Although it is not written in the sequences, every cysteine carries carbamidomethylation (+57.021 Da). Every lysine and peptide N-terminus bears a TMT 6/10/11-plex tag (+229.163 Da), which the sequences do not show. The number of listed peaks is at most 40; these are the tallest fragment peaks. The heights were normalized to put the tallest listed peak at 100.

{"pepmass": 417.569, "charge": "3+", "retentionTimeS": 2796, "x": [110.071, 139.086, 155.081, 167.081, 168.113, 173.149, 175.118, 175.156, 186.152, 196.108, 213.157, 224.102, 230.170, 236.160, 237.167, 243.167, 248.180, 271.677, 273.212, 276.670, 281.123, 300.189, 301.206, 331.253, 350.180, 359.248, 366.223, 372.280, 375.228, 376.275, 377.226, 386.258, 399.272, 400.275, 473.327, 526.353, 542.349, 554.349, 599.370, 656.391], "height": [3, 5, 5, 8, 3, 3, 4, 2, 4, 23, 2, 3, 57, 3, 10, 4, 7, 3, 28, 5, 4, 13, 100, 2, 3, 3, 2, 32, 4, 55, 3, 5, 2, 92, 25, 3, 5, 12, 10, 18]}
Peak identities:
| m/z | ion |
|---|---|
| 376.275 | y1 +K |
| 473.327 | y2 +P |
| 237.167 | y2^2 |
| 301.206 | b1 +A |
| 400.275 | b2 +V |
| 554.349 | b4 +PG |
| 359.248 | y1-NH3 |
| 542.349 | y3-H3PO4 |
| 271.677 | y3-H3PO4^2 |
| 599.370 | y4-H3PO4 |
| 300.189 | y4-H3PO4^2 |
| 656.391 | y5-H3PO4 |
| 377.226 | y6-H3PO4^2 |
| 273.212 | a1 |
| 372.280 | a2 |
| 526.353 | a4 |
| 155.081 | int PG |
| 230.170 | tag ion |
Putative peptide: AVPGGS(ph)PK [0.99]
Modifications: phosphorylation on S6
Formula: C47[13C]8H94N11[15N]2O17P
Calculated mass: 1249.6837 Da
Intensity explained: 82%
Protein: Rho guanine nucleotide exchange factor 26 (ARHGEF26, Q96DR7)
Residues: 119-126
Organism: Homo sapiens
Order not fixed by the main ion series: P3-G4, G5-S6

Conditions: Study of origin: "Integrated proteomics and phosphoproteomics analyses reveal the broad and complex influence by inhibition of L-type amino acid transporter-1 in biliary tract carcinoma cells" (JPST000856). The specimen is from Homo sapiens. Conditions of this sample: strain: HuCCT1; material: biliary tract cancer cells; extract: IMAC phosphopeptide enrichment. Digestion: trypsin. Measurements were performed with Q Exactive as the instrument.